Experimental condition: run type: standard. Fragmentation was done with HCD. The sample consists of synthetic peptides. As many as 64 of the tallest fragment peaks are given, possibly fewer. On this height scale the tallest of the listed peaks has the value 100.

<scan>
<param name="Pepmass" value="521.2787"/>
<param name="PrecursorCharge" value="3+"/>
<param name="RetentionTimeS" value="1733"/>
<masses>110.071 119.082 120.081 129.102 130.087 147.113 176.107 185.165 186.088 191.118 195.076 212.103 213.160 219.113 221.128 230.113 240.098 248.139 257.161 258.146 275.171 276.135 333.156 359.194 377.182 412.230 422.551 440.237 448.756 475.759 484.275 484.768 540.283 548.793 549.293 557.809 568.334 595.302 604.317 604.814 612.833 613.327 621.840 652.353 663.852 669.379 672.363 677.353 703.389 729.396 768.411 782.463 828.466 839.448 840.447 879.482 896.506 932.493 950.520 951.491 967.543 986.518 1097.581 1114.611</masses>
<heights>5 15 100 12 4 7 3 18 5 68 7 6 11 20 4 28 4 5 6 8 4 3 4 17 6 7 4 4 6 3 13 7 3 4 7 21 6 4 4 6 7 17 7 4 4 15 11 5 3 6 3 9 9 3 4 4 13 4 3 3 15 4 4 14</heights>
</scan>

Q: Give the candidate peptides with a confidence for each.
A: AFTQFANLTRHQK
Reliability: 99%
Runners-up: -

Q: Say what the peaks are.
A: y1+ 147.113, y2+ 275.171, y3+ 412.230, y4+ 568.334, y5+ 669.379, y6+ 782.463, y7+ 896.506, y7++ 448.756, y8+ 967.543, y8++ 484.275, y9+ 1114.611, y9++ 557.809, y10++ 621.840, y11++ 672.363, b2+ 219.113, y1-H2O+ 129.102, y1-NH3+ 130.087, y2-H2O+ 257.161, y2-NH3+ 258.146, y5-NH3+ 652.353, y7-NH3+ 879.482, y8-NH3+ 950.520, y8-NH3++ 475.759, y9-NH3+ 1097.581, y9-NH3++ 549.293, y10-H2O++ 612.833, y10-NH3++ 613.327, y11-NH3++ 663.852, a2+ 191.118, int. AN 186.088, int. TQ-H2O 212.103, int. TQ 230.113, int. QF-CO 248.139, int. QF 276.135, int. FAN 333.156, int. FTQ 377.182, immonium H 110.071, immonium F 120.081

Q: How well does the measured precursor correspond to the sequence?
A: Error in ppm: -1.2 (calculated m/z 521.2793).